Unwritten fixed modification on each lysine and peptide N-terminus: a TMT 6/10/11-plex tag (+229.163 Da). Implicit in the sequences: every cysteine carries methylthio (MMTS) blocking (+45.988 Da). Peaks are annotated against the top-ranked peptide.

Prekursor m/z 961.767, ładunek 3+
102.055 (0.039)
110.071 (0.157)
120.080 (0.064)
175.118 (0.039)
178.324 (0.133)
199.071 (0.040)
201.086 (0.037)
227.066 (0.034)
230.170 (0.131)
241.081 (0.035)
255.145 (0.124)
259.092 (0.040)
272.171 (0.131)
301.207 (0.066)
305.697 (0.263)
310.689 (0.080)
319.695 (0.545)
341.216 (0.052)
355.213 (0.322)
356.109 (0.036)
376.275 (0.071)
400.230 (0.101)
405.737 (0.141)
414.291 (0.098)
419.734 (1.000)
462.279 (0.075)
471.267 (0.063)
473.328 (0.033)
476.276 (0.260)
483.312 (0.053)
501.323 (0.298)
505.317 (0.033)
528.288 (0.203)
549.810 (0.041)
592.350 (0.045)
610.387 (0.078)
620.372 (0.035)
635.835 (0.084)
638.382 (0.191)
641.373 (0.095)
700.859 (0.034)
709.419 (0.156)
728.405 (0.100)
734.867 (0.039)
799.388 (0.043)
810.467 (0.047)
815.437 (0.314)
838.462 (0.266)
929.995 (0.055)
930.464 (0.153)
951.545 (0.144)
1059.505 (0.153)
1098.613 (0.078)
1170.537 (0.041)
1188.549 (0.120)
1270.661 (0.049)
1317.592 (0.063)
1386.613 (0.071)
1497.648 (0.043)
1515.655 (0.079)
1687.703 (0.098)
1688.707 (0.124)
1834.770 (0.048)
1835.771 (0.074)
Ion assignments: 175.118 is y1 +R, 272.171 is y2 +P, 400.230 is y4 +GA, 471.267 is y5 +A, 528.288 is y6 +G, 641.373 is y7 +L, 728.405 is y8 +S, 815.437 is y9 +S, 930.464 is y10 +D, 1059.505 is y11 +E, 1188.549 is y12 +E, 1317.592 is y13 +E, 301.207 is b1 +A, 414.291 is b2 +L, 501.323 is b3 +S, 638.382 is b4 +H, 319.695 is b4^2, 709.419 is b5 +A, 355.213 is b5^2, 838.462 is b6 +E, 419.734 is b6^2, 951.545 is b7 +L, 476.276 is b7^2, 1098.613 is b8 +F, 549.810 is b8^2, 1270.661 is b10 +GD, 635.835 is b10^2, 255.145 is y2-17, 1170.537 is y12-18, 1386.613 is y14-98, 1515.655 is y15-98, 1687.703 is y17-98, 1834.770 is y18-98, 483.312 is b3-18, 620.372 is b4-18, 310.689 is b4-18^2, 734.867 is b12-98^2, 799.388 is b13-98^2, 473.328 is a3, 610.387 is a4, 810.467 is a6, 201.086 is int. AE, 241.081 is int. EE-18, 259.092 is int. EE, 102.055 is imm(E), 110.071 is imm(H), 120.080 is imm(F), 230.170 is intact tag, 1688.707 is y17-98 13C, 1835.771 is y18-98 13C
Candidate peptides: {"ALSHAELFGDES(+79.97)EEEDSSLGAGAPR": 0.99}
Modifications: phosphorylation on S12; Chemical formula: C115[13C]4H185N31[15N]O49P; From protein: RNA exonuclease 1 homolog (Rexo1, Q7TT28); Organism: Mus musculus

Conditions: The origin of the sample is Mus musculus. Recorded for this sample: strain: C57BL/6J; material: quadriceps muscle; extract: TiO2 phosphopeptide enrichment (acetyl-lysine flow-through); sex: female; mixed groups: young, aged, aged + Corylin, pooled reference. Digest: trypsin. MS/MS acquired on Orbitrap Fusion Lumos.